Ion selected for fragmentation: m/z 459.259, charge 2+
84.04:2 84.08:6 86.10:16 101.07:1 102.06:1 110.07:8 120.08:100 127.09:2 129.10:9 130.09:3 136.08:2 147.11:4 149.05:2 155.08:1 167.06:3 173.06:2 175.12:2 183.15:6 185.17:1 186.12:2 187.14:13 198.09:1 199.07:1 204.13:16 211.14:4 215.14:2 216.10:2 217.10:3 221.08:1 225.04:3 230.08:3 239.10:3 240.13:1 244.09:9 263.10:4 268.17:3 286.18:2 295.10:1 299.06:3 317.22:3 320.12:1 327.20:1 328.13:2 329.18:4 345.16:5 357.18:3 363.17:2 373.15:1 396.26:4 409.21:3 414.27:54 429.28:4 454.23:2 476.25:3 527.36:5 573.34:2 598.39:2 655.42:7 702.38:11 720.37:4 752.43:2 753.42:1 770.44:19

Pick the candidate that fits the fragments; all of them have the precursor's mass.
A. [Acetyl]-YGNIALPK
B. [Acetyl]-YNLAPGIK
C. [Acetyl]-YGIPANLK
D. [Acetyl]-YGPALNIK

[Acetyl]-YNLAPGIK, option B. Matched b and y ions per candidate: 3 for A, 5 for B, 3 for C and 3 for D.

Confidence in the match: very likely, 95%
Ion assignments:
ion	m/z
imm(K-NH3)	84.08
imm(L/I)	86.10
y1-H2O	129.10
y1-NH3	130.09
imm(Y)	136.08
y1	147.11
PGI internal	268.17
y3	317.22
b2	320.12
y4-H2O	396.26
y4	414.27
y6	598.39